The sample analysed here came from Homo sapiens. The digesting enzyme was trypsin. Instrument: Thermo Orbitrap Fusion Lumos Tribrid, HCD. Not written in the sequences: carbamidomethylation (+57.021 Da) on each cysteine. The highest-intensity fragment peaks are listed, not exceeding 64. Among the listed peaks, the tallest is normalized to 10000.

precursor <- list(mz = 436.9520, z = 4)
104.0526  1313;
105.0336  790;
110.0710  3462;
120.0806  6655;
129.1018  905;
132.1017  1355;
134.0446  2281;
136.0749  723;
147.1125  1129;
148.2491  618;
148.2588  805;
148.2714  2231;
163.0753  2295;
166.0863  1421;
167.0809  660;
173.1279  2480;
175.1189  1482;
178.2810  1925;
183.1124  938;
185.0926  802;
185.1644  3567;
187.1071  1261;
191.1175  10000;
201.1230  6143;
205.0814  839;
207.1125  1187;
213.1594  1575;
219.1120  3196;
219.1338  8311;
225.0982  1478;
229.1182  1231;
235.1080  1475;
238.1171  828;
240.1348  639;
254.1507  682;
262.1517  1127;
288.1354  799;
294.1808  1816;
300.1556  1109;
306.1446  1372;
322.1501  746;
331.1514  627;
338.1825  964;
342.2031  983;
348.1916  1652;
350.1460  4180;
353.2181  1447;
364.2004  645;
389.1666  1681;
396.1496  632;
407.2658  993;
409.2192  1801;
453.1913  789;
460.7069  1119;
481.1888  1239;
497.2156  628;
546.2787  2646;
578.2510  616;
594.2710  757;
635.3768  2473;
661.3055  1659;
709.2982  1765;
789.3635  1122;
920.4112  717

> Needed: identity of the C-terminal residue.
Arginine, R.

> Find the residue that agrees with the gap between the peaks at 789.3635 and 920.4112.
That is a gap of 131.0477, so it matches methionine (M) (residue mass 131.0405).

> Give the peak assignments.
120.0806	Imm-F
350.1460	b3-NH3
110.0710	Imm-H
546.2787	y4
409.2192	y3
709.2982	b6-NH3
661.3055	y5
175.1189	y1
104.0526	Imm-M
481.1888	b4-NH3
262.1517	y2
789.3635	y6
460.7069	y7 2+
594.2710	b5-NH3
322.1501	y5-H2O 2+
920.4112	y7
497.2156	internal HMLD

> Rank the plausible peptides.
#1 QTHMLDVMQDHFSR, 99%

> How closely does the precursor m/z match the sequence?
Theoretical m/z 436.9528; mass error -1.8 ppm.

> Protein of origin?
Clusterin (CLU, P10909), residues 169 to 182.

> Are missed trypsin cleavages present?
Missed cleavages: none.

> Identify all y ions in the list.
y1, y2, y3, y4, y5, y6 and y7.